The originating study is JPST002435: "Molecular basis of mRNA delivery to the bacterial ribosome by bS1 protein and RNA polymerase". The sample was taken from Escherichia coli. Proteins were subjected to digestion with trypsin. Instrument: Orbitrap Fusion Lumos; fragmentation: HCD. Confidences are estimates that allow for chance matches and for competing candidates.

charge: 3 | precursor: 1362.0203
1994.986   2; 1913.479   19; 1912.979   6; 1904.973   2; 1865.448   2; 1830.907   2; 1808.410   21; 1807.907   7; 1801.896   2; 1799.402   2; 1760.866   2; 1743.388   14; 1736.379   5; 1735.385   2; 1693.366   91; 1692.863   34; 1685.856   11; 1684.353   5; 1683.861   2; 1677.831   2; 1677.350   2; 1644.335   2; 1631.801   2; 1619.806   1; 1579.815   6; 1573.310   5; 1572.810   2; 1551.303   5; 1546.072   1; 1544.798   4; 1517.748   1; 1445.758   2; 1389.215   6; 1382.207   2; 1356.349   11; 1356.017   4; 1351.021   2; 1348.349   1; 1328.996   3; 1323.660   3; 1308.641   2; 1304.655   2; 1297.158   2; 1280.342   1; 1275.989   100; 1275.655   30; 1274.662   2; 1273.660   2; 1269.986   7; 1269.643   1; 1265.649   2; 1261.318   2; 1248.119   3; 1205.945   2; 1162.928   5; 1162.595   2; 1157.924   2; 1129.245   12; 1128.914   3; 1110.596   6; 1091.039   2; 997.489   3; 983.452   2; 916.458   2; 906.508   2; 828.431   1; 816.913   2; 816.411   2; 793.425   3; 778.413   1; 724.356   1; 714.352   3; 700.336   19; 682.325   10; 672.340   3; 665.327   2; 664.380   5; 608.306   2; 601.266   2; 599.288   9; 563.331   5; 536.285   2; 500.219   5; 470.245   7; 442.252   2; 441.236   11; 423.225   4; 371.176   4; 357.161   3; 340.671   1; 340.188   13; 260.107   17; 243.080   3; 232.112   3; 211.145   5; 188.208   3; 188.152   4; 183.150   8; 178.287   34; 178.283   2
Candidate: VC[+57.0215]PIETPEGPNIGLINSLSVYAQTNE[+14.0157]YGFLETPYRK - probable
Modified residues: carbamidomethylation on C2 and methylation on E26
Chemical formula: C184H283N45O58S
Calculated monoisotopic mass: 4083.0299 Da
Error: +2.2 ppm
Intensity explained: 75%
Cleavages seen: 21 of 35
From protein: DNA-directed RNA polymerase subunit beta (rpoB, P0A8V4)
Species: Escherichia coli
Order not shown by the fragments: P10-N11, G13-L18, S19-V20, A22-Q23, T24-E26, G28-F29, P33-K36
Fragment annotation:
| m/z | ion |
|---|---|
| 1275.989 | y34^3 isotope |
| 1693.366 | y30^2 isotope |
| 1692.863 | y30^2 |
| 1275.655 | y34^3 |
| 1808.410 | y32^2 isotope |
| 700.336 | b6 |
| 1913.479 | y34^2 isotope |
| 260.107 | b2 |
| 1743.388 | y31^2 |
| 340.188 | int(PIE) |
| 441.236 | int(PIET) |
| 1356.349 | parent-NH3^3 |
| 682.325 | b6-H2O |
| 599.288 | b5 |
| 470.245 | b4 |
| 1807.907 | y32^2 |
| 1389.215 | y24^2 |
| 1579.815 | y28^2 |
| 1110.596 | y9 |
| 1912.979 | y34^2 |
| 1551.303 | y27^2 |
| 1684.353 | y30-NH3^2 |
| 563.331 | y4 |
| 664.380 | y5 |
| 500.219 | int(C[+57.0215]PIE) |
| 1356.017 | parent-H2O^3 |
| 371.176 | int(C[+57.0215]PI) |
| 232.112 | a2 |
| 672.340 | a6 |
| 357.161 | b3 |
| 793.425 | y6 |
| 997.489 | y16^2 |
| 1328.996 | y35^3 |
| 1799.402 | y32-NH3^2 |
| 1445.758 | y25^2 |
| 1274.662 | y10 isotope |
| 906.508 | y7 |
| 1572.810 | b15-H2O |
| 1904.973 | b18 |
| 608.306 | int(PEGPNI) |
| 816.913 | y13^2 isotope |
| 983.452 | b9 |
| 1273.660 | y10 |
| 1683.861 | y30-H2O^2 |
| 1631.801 | y13 |
| 1644.335 | y29^2 |
| 1830.907 | y15 |
| 442.252 | a4 |
| 816.411 | y13^2 |